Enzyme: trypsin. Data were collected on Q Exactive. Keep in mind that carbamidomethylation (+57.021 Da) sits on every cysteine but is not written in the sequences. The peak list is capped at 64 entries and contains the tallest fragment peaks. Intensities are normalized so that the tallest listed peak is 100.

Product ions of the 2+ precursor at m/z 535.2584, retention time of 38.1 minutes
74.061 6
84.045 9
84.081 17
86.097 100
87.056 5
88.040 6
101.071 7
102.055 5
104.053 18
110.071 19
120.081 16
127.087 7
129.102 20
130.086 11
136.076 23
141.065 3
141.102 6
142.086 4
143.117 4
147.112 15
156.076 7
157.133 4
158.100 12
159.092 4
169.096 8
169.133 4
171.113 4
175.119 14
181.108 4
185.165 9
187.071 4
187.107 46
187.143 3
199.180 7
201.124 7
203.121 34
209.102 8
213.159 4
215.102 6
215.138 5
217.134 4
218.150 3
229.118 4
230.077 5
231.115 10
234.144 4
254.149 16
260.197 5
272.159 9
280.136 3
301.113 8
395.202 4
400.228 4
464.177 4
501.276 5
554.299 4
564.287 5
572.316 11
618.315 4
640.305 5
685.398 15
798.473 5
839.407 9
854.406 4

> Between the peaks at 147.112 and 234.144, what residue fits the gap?
The interval measures 87.032 and matches serine (S), residue mass 87.032.

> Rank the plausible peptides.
{"MVAQWGYSK": "probable, 95%"}

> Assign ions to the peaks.
147.112 y1
234.144 y2
640.305 y5
839.407 y7
231.115 b2
129.102 y1-H2O
130.086 y1-NH3
203.121 a2
84.045 imm Q-NH3
84.081 imm K-NH3
101.071 imm Q
104.053 imm M
136.076 imm Y
159.092 imm W
Likely interfering peptide: GTIIIATPQR (2+, m/z 535.32): y1 175.119, b3 272.159, y3 400.228, y4 501.276, y5 572.316, y6 685.398